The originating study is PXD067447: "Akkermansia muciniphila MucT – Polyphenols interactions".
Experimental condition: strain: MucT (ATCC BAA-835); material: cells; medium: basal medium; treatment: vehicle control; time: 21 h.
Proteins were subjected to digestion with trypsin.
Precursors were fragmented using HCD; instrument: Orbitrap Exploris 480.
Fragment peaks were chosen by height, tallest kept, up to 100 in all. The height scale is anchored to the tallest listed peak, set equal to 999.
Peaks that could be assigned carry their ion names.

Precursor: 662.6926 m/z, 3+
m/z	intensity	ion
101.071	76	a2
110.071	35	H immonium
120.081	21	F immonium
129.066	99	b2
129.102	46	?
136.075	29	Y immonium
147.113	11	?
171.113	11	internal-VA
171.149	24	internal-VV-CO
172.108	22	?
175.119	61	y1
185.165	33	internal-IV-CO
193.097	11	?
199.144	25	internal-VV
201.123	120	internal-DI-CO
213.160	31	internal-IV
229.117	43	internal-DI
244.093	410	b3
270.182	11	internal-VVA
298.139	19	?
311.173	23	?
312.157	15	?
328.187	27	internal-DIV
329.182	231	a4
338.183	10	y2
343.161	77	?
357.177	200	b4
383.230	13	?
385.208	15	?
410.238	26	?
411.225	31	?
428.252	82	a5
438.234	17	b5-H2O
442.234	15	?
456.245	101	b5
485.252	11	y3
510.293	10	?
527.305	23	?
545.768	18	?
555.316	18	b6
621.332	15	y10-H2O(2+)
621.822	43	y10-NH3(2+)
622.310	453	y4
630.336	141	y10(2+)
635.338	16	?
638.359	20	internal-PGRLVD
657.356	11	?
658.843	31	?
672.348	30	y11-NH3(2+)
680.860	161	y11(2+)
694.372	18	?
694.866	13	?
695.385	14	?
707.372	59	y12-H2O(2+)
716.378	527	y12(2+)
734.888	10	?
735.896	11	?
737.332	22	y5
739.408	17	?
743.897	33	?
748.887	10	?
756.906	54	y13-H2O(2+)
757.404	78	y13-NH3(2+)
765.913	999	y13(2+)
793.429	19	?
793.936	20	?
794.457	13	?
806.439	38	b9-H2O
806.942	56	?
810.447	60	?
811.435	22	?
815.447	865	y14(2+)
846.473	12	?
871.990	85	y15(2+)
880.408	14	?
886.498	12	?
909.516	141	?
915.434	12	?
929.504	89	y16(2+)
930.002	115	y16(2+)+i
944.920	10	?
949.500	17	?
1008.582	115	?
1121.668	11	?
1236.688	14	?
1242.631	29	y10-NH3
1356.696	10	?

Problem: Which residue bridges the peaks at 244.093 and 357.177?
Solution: The spacing of 113.084 matches leucine or isoleucine (L/I), whose residue mass is 113.084.

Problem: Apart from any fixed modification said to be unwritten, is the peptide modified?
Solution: No, none to report.

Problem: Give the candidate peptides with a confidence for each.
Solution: GADIVVATPGRLVDHFYR - confident